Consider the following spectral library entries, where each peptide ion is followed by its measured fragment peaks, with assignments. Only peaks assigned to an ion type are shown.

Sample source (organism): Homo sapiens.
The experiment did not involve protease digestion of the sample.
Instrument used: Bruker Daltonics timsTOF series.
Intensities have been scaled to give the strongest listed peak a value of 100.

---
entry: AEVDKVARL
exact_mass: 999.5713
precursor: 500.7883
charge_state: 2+
peaks:
  - [359.230, 11, "y3"]
  - [442.262, 4, "internal-VDKV"]
  - [456.269, 4, "y8-H2O^2"]
  - [456.765, 5, "y8-NH3^2"]
  - [458.302, 25, "y4"]
  - [586.397, 36, "y5"]
  - [684.395, 5, "y6-NH3"]
  - [701.423, 89, "y6"]
  - [783.473, 3, "y7-NH3"]
  - [800.493, 82, "y7"]
  - [929.532, 28, "y8"]
  - [1000.564, 100, "parent"]
Est. probability: 0.99

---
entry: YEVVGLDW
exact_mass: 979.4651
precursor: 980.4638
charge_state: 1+
peaks:
  - [265.117, 13, "a2"]
  - [270.175, 5, "internal-VGL"]
  - [293.108, 73, "b2"]
  - [302.108, 6, "y2-H2O"]
  - [320.120, 36, "y2"]
  - [364.181, 7, "a3"]
  - [369.240, 7, "internal-VVGL"]
  - [385.206, 51, "internal-EVVG"]
  - [392.177, 100, "b3"]
  - [490.225, 16, "y4"]
  - [491.244, 37, "b4"]
  - [520.272, 23, "a5"]
  - [548.268, 45, "b5"]
  - [571.277, 10, "y5-H2O"]
  - [589.293, 43, "y5"]
  - [633.356, 32, "a6"]
  - [661.350, 23, "b6"]
  - [670.348, 8, "y6-H2O"]
  - [688.359, 21, "y6"]
  - [689.371, 7, "y6 isotope"]
  - [748.374, 6, "a7"]
  - [776.381, 30, "b7"]
  - [962.457, 10, "parent-H2O"]
Est. probability: 0.99

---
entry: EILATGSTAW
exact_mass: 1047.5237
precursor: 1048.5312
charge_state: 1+
peaks:
  - [356.210, 32, "b3"]
  - [427.252, 25, "b4"]
  - [510.288, 23, "b5-H2O"]
  - [528.298, 24, "b5"]
  - [567.311, 36, "b6-H2O"]
  - [585.316, 28, "b6"]
  - [604.267, 12, "y6-H2O"]
  - [622.277, 30, "y6"]
  - [644.363, 8, "a7"]
  - [654.341, 43, "b7-H2O"]
  - [672.352, 22, "b7"]
  - [675.306, 10, "y7-H2O"]
  - [693.318, 57, "y7"]
  - [755.381, 54, "b8-H2O"]
  - [773.394, 19, "b8"]
  - [806.403, 46, "y8"]
  - [826.424, 100, "b9-H2O"]
  - [844.436, 37, "b9"]
  - [1030.514, 23, "parent-H2O"]
Est. probability: 0.99

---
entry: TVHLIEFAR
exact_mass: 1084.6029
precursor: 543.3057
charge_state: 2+
peaks:
  - [251.145, 3, "internal-HL"]
  - [320.167, 3, "b3-H2O"]
  - [338.177, 15, "b3"]
  - [364.233, 2, "internal-HLI"]
  - [393.219, 5, "y3"]
  - [451.257, 6, "b4"]
  - [522.263, 16, "y4"]
  - [534.307, 2, "parent-H2O^2"]
  - [564.346, 2, "b5"]
  - [618.325, 2, "y5-NH3"]
  - [635.347, 81, "y5"]
  - [693.381, 1, "b6"]
  - [748.431, 100, "y6"]
  - [822.444, 1, "b7-H2O"]
  - [840.472, 3, "b7"]
  - [868.466, 2, "y7-NH3"]
  - [885.486, 93, "y7"]
  - [966.558, 2, "y8-H2O"]
  - [984.570, 10, "y8"]
Est. probability: 0.99